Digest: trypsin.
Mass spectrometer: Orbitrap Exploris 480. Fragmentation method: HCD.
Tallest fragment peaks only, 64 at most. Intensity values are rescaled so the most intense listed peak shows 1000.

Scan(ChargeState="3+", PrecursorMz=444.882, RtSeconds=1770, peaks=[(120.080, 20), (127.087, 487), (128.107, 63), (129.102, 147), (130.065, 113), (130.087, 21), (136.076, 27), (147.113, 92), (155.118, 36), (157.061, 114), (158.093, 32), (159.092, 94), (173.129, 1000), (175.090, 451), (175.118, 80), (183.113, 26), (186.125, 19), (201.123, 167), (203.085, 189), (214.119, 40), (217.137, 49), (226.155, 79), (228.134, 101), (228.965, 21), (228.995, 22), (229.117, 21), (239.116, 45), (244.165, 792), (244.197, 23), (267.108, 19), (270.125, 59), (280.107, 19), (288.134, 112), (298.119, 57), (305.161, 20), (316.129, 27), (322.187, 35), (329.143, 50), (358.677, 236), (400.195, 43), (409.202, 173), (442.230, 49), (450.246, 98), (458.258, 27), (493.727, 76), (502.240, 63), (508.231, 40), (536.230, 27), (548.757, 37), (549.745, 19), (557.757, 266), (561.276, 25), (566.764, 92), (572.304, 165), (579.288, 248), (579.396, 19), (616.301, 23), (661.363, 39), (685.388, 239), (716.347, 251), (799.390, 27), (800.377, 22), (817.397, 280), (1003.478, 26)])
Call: no peptide assigned
Neutral mass: 1331.624 Da